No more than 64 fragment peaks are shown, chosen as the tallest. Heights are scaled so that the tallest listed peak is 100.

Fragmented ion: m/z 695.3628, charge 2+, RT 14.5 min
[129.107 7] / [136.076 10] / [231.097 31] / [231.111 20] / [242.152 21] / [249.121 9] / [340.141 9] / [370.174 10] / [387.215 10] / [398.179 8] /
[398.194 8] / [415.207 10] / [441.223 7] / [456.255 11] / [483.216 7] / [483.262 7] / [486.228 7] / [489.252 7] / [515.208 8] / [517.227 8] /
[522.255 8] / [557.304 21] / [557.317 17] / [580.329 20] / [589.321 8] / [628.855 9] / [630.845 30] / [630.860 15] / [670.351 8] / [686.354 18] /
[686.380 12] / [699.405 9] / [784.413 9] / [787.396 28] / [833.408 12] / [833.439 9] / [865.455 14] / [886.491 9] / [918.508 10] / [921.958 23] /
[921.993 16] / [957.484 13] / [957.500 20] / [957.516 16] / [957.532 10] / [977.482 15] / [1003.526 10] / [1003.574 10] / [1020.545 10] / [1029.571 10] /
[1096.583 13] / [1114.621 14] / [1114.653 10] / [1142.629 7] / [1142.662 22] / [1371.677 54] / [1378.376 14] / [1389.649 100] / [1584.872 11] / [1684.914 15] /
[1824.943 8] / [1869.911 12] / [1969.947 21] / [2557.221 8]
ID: EFRAVTELGRPD
Assignment confidence: 99%
Molecular formula: C60H96N18O20
Species: Homo sapiens
Precursor neutral mass: 1388.711 Da
Labelled peaks: 231.10 -> y2 | 630.85 -> y11²⁺ | 787.40 -> y7 | 557.30 -> y5 | 580.33 -> b10²⁺ | 957.50 -> y9 | 686.35 -> y6 | 1096.58 -> y10-NH3 | 833.41 -> b7 | 456.26 -> internal-ELGR | 415.21 -> b3-H2O | 387.22 -> y3 | 1003.53 -> b9 | 370.17 -> y3-NH3 | 886.49 -> y8 | 249.12 -> a2 | 628.86 -> b11²⁺ | 1142.63 -> b10-NH3

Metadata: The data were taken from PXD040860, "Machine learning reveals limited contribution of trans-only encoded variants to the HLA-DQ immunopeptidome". Sample from Homo sapiens. HLA-DQ affinity purification with SPVL3 antibody from cell pellets, acid elution, offline C18 RP-HPLC fractionation at pH 2 (2-min fractions), with iRT peptides added; nanoLC C18 gradient, TripleTOF 5600, positive mode IDA with CID. Experimental condition: run type: fraction series; strain: IHW09023; material: HLA-homozygous B lymphoblastoid cells; medium: RPMI with 15% fetal bovine serum and sodium pyruvate; extract: HLA-DQ-bound peptides (SPVL3 antibody affinity eluate); fraction: RP-HPLC fraction 19. Which protease was used? None; the peptides were measured undigested. Instrument: TripleTOF 5600.